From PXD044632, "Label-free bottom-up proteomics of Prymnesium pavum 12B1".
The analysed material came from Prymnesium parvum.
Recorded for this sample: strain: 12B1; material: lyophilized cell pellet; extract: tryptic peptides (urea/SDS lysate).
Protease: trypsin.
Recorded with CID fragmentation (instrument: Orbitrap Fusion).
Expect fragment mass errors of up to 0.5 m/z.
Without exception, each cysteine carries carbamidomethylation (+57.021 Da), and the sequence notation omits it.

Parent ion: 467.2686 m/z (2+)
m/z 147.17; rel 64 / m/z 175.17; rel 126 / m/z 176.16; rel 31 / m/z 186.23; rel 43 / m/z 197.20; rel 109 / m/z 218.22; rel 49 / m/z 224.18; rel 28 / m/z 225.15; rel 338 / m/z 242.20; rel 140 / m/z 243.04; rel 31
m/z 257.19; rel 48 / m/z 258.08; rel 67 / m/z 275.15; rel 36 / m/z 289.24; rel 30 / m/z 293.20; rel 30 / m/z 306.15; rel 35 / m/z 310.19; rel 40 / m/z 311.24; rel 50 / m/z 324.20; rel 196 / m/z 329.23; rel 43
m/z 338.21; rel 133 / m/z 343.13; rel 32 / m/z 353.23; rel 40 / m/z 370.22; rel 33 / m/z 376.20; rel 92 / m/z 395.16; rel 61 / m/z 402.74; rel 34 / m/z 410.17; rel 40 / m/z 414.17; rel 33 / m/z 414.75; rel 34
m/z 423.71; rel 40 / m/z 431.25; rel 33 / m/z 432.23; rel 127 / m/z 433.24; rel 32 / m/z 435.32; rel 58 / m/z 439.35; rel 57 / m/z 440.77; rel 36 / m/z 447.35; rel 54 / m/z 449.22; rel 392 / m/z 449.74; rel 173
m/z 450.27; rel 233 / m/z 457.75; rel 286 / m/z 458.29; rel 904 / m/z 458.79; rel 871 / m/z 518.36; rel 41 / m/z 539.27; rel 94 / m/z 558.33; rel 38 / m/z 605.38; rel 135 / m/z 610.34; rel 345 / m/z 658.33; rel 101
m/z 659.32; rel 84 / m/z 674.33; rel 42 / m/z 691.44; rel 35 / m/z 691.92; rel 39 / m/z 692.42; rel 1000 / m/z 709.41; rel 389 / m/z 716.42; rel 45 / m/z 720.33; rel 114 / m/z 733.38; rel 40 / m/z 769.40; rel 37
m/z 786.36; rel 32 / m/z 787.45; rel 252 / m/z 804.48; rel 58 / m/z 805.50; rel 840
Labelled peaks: 147.17 (y1); 218.22 (y2); 289.24 (y3); 376.20 (y4); 447.35 (y5); 518.36 (y6); 605.38 (y7); 692.42 (y8); 805.50 (y9); 242.20 (b2); 329.23 (b3); 558.33 (b6); 716.42 (b8); 787.45 (b9); 674.33 (y8-18); 225.15 (b2-17); 311.24 (b3-18); 769.40 (b9-18); 458.29 (prec-18^2+)
Peptide: KLSSAASAAK (almost certain, 99%)
Modifications: none; Chemical formula: C39H72N12O14; Theoretical neutral mass: 932.5291 Da; Precursor error: -6.9 ppm; Explained intensity: 46%; Cleavages seen: 9 of 9; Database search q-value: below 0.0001; Precursor neutral mass: 932.523 Da